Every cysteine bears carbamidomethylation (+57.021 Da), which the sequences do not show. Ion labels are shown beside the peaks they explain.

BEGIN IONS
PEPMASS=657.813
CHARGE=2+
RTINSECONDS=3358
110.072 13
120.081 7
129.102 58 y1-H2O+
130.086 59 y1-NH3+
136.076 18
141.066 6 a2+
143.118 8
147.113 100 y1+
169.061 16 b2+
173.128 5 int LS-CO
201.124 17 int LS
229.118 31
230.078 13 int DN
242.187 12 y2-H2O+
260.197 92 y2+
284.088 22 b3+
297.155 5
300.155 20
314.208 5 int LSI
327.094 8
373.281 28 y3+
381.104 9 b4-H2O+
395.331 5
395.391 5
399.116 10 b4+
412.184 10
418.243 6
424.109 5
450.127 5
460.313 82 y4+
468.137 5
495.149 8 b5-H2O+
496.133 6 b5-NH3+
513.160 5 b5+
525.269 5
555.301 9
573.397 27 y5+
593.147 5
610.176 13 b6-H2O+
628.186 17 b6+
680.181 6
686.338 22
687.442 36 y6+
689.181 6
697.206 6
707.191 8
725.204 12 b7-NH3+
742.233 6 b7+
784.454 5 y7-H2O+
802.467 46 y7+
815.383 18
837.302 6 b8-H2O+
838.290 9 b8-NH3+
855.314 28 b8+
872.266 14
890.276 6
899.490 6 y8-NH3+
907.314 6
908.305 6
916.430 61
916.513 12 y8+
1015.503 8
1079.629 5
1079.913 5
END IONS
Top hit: (pyro)-QGDDNDNLSILK
Assignment confidence: 99%
Modifications: cyclisation to pyroglutamate on the N-terminus; Bonds covered: 10 of 11; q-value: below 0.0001; Observed mass: 1313.611 Da

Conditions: The sample analysed here came from Schistosoma mansoni. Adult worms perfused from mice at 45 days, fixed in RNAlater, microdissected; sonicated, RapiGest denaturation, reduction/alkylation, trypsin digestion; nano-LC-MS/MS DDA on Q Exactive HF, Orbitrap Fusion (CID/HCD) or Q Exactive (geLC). Sample details: material: esophageal fragment; time: adult, 45 days after mouse infection. Proteolytic enzyme: trypsin.